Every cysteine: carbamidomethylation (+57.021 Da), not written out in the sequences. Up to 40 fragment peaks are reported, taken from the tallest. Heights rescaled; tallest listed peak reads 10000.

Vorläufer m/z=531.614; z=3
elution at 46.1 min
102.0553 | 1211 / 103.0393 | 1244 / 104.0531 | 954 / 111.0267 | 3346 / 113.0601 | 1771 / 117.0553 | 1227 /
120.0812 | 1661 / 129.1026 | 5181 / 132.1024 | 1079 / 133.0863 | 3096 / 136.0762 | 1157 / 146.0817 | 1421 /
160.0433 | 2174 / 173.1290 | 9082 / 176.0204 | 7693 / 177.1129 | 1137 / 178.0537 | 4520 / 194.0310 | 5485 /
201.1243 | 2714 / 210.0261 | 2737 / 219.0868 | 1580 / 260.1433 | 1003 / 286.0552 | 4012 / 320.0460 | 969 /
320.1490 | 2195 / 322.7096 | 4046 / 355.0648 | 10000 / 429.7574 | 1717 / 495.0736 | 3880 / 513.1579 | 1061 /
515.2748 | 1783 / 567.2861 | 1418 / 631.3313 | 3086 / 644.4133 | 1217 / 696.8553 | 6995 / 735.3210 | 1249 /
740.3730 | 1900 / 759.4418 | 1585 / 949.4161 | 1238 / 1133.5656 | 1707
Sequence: SIMKCDVDIRKDL, confident
Molecular formula: C66H117N19O22S2 | Theoretical neutral mass: 1591.8062 Da | Share of listed intensity explained: 34% | Bonds covered: 7 of 12 | Measured neutral mass: 1591.820 Da
Fragment assignments: y1 at 132.10, y5 at 644.41, y5++ at 322.71, y6 at 759.44, y7++ at 429.76, y9 at 1133.57, y9++ at 567.29, y10++ at 631.33, y11++ at 696.86, b2 at 201.12, b6 at 735.32, b8 at 949.42, a2 at 173.13, immonium M at 104.05

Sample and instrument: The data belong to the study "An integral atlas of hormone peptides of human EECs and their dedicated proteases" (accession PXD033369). The sample material stems from Homo sapiens. Recorded for this sample: genotype: wild type. Take into account that no protease digestion was applied to these peptides. MS used: Orbitrap Exploris 480.